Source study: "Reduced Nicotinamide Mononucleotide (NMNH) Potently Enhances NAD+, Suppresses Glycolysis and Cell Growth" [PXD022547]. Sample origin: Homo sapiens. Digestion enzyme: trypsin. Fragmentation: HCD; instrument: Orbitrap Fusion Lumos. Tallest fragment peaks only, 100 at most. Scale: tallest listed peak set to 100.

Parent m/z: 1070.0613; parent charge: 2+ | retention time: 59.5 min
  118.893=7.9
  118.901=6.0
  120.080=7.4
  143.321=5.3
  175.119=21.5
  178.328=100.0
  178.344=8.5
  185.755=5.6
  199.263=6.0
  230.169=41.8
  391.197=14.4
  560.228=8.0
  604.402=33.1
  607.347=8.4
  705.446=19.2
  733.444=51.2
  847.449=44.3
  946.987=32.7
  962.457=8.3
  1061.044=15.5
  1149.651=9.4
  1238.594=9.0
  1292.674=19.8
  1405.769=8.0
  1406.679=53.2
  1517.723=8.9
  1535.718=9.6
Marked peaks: 120.080 [Imm-F], 175.119 [y1], 230.169 [tag ion], 391.197 [y3], 604.402 [b3], 705.446 [a4], 733.444 [b4], 847.449 [y7], 946.987 [y14^2], 1061.044 [prec-H2O^2], 1238.594 [y10], 1292.674 [b9], 1405.769 [b10], 1406.679 [y12], 1517.723 [y13-H2O], 1535.718 [y13]
Ranking:
  FVK[+229.1629]EPAFEDITLESER, probability 0.99
Modified residues: a TMT 6/10/11-plex tag on K3; Monoisotopic mass: 2138.1098 Da; Explained intensity: 69%; Cleavages seen: 8 of 15; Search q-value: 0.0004; Taxon: Homo sapiens; Observed mass: 2138.108 Da